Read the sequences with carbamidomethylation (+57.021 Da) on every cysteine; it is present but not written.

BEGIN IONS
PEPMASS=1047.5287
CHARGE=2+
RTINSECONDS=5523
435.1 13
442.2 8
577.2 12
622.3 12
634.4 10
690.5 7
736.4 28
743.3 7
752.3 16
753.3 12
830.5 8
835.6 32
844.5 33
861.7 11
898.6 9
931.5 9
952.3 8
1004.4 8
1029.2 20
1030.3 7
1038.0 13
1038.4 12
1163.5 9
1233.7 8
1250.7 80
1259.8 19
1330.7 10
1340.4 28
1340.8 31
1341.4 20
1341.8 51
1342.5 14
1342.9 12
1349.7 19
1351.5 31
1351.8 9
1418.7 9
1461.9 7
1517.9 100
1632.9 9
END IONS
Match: AAVGYDPAVSNTIVNGATFAR
Match probability: 0.90
Modified residues: none
Elemental formula: C92H144N26O30
Matched intensity: 58%
Protein match: Uncharacterized protein (AB1Y20_020110, A0AB34JU89)
Protein positions: 370-390
Species: Prymnesium parvum
Neutral mass: 2093.043 Da
Termini: one end was not made by the enzyme
Stretches of unproven order: A1-G4, P7-A8, N11-I13, G16-R21
Fragment assignments:
577.2  b6
622.3  y6
736.4  y7
835.6  y8
844.5  b9
898.6  y17(2+)
931.5  b10
1038.4  precursor-H2O(2+)
1233.7  y12-NH3
1250.7  y12
1259.8  b13
1330.7  a14
1341.8  b14-NH3
1349.7  y13
1517.9  y15
1632.9  y16

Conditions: Species: Prymnesium parvum. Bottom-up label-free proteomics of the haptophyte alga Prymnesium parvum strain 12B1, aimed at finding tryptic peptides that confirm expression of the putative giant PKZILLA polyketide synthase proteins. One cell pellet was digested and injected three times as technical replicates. Sample details: strain: 12B1; material: lyophilized cell pellet; extract: tryptic peptides (urea/SDS lysate). The protease used was trypsin. Instrument: Orbitrap Fusion, CID. Fragment tolerance: 0.5 m/z.